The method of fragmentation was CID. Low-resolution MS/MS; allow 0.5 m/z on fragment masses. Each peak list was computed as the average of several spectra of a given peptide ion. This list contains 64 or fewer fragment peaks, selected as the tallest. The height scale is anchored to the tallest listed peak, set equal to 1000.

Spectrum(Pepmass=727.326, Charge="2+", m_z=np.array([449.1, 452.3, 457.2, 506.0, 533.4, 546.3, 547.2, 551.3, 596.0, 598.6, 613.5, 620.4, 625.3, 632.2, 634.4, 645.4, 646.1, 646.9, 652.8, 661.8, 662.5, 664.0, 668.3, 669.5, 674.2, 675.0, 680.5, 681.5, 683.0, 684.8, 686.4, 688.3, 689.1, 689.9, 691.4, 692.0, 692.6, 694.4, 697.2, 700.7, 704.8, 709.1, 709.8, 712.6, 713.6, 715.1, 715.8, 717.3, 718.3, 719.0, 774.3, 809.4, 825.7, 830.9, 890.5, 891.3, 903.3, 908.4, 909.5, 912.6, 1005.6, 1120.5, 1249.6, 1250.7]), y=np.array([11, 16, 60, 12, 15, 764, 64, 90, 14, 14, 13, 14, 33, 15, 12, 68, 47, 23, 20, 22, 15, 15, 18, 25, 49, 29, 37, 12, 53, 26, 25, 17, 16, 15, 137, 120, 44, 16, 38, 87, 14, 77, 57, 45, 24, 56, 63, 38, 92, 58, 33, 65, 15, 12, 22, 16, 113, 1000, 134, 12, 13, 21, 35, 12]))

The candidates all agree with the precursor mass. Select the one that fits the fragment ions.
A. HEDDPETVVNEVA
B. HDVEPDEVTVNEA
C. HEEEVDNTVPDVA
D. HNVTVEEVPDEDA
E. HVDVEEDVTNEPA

D = HNVTVEEVPDEDA. For the b and y ions, the match counts are 1 for A, 3 for B, 2 for C, 15 for D and 3 for E.

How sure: 0.99
Fragment annotation: {"908.4": "b8", "546.3": "y5", "909.5": "b8 isotope", "903.3": "y8", "718.3": "parent-18^2+", "551.3": "b5", "645.4": "y6", "809.4": "b7", "547.2": "y5 isotope", "680.5": "b6", "1249.6": "b11", "774.3": "y7", "890.5": "b8-18", "1120.5": "b10", "681.5": "b6 isotope", "1250.7": "b11 isotope"}